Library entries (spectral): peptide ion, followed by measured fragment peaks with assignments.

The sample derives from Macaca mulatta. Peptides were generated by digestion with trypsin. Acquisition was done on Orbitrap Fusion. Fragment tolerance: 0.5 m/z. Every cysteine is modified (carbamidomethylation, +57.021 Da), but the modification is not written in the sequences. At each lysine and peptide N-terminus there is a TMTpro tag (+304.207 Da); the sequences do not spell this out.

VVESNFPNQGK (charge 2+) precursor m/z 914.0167
847.53 | 999 "y5"; 980.53 | 833 "b6"; 862.83 | 415; 1423.79 | 355 "y10";
848.57 | 317; 1665.94 | 288; 1195.69 | 261 "y8"; 632.44 | 257 "b3";
1666.93 | 254; 833.54 | 253 "b5"; 994.61 | 235 "y6"; 905.53 | 232;
1324.76 | 231 "y9"; 1672.02 | 231; 1672.99 | 209; 1319.81 | 198 "b9";
508.33 | 197 "y2"; 1670.86 | 180; 981.57 | 176 "b6 isotope"; 404.26 | 174 "b1";
1196.82 | 140 "y8 isotope"; 952.66 | 140; 503.36 | 139 "b2"; 1669.98 | 130;
835.54 | 125; 636.35 | 120 "y3"; 1668.06 | 117; 1325.78 | 112 "y9 isotope";
451.35 | 108 "y1"; 834.57 | 101; 875.23 | 100; 1424.91 | 100 "y10 isotope";
1108.64 | 91 "y7"; 818.06 | 87; 905.94 | 86; 1102.74 | 79;
633.38 | 77 "b3 isotope"; 849.97 | 75; 750.52 | 75 "y4"; 846.40 | 70;
719.40 | 69 "b4"; 802.12 | 68; 896.90 | 66; 1191.75 | 65 "b8";
905.15 | 64 "p-H2O++"; 1153.18 | 61; 995.11 | 61; 848.00 | 60;
982.08 | 60; 962.06 | 57; 1376.80 | 57 "b10"; 902.91 | 57;
979.58 | 55; 830.38 | 53; 862.30 | 53; 1649.91 | 53;
1377.75 | 52 "b10 isotope"; 946.48 | 52; 1103.58 | 52; 1667.44 | 51;
895.09 | 50; 1038.76 | 49; 834.09 | 48; 1665.12 | 48
Posterior probability: 0.99

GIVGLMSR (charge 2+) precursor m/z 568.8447
981.61 | 999; 975.64 | 807; 976.62 | 768; 982.60 | 672;
980.63 | 666; 979.64 | 574; 559.86 | 440 "p-H2O++"; 744.59 | 402 "b5";
977.61 | 364; 498.29 | 291; 875.59 | 284 "b6"; 548.03 | 268;
962.65 | 213 "b7"; 475.38 | 211 "b2"; 627.83 | 204; 489.26 | 197 "y4-NH3";
451.35 | 197; 631.46 | 188 "b4"; 907.54 | 187; 582.42 | 186;
662.36 | 178 "y6"; 983.64 | 159; 974.63 | 156; 574.44 | 149 "b3";
978.65 | 135; 552.50 | 133; 710.43 | 132; 628.35 | 107;
560.36 | 106; 876.67 | 103 "b6 isotope"; 563.33 | 99 "y5"; 775.48 | 98 "y7";
552.90 | 97; 362.22 | 86 "b1"; 557.59 | 80; 376.16 | 77 "y3-NH3";
489.80 | 72; 745.51 | 69; 908.55 | 68; 498.78 | 64;
553.88 | 62; 963.64 | 61 "b7 isotope"; 546.35 | 60; 1009.58 | 59;
904.66 | 59; 832.50 | 49; 553.34 | 48; 544.79 | 46;
548.74 | 44; 882.61 | 43; 627.03 | 43; 744.27 | 42;
488.67 | 42; 551.41 | 40; 1011.59 | 40; 699.56 | 39;
562.52 | 39; 1007.67 | 37; 559.42 | 36; 964.85 | 35;
905.62 | 35; 245.12 | 35; 632.36 | 35 "b4 isotope"; 745.07 | 34
Posterior probability: 0.99